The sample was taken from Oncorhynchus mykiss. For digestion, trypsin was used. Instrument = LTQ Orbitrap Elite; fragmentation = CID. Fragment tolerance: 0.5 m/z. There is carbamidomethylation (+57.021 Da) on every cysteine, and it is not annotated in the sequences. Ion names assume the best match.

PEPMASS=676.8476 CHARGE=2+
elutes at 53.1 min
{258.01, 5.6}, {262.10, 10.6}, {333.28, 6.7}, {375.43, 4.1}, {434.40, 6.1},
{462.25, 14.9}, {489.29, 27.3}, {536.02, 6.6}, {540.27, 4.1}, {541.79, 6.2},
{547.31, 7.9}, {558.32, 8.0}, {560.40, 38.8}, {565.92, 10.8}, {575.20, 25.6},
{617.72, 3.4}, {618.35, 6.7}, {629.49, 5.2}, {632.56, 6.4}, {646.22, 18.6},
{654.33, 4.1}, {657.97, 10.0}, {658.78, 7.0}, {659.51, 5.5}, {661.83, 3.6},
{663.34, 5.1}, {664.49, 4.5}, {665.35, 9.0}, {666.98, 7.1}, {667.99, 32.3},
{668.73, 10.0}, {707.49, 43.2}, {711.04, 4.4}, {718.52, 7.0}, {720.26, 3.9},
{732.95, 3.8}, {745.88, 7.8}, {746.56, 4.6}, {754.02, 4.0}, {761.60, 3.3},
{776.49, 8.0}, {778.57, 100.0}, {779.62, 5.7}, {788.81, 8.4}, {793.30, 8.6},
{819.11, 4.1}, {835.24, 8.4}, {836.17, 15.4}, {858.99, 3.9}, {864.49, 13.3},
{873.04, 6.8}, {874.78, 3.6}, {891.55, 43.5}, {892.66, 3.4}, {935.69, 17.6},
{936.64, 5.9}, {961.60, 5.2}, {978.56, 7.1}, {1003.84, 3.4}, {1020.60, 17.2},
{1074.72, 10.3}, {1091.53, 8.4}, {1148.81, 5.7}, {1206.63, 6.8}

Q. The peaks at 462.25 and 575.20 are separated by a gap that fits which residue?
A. A residue mass of 113.08, that of leucine or isoleucine (L/I), matches the observed gap of 112.95.

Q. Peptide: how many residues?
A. Residue count: 12.

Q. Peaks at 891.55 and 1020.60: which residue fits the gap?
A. The peaks are 129.05 apart, matching glutamate (E) with residue mass 129.04.

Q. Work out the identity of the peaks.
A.
m/z 778.57: y_7+
m/z 891.55: y_8+
m/z 707.49: y_6+
m/z 560.40: y_5+
m/z 667.99: precursor-H2O++
m/z 489.29: y_4+
m/z 575.20: b_5+
m/z 646.22: b_6+
m/z 1020.60: y_9+
m/z 462.25: b_4+
m/z 864.49: b_8+
m/z 565.92: y_10-H2O++
m/z 262.10: y_2+
m/z 1074.72: b_10-NH3+
m/z 668.73: precursor-NH3++
m/z 793.30: b_7+
m/z 1091.53: b_10+
m/z 558.32: b_5-NH3+
m/z 776.49: b_7-NH3+
m/z 547.31: a_5+
m/z 978.56: b_9+
m/z 1206.63: b_11+
m/z 333.28: b_3+
m/z 618.35: a_6+
m/z 434.40: a_4+
m/z 1148.81: y_10+
m/z 779.62: y_7+ isotope
m/z 629.49: b_6-NH3+
m/z 961.60: b_9-NH3+
m/z 375.43: y_3+
m/z 892.66: y_8+ isotope

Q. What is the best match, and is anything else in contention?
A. FGQEIAFANIDK
Reliability: 99%

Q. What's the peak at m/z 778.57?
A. What appears at m/z 778.57 is y_7+, namely the last 7 residues (AFANIDK), charge 1+.

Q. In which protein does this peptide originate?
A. Vitellogenin (vtg1, Q92093), residues 734 to 745; it is shared, with other genes numbering 42.

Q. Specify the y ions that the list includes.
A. y2, y3, y4, y5, y6, y7, y8, y9 and y10.

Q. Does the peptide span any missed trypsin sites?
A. Zero missed sites.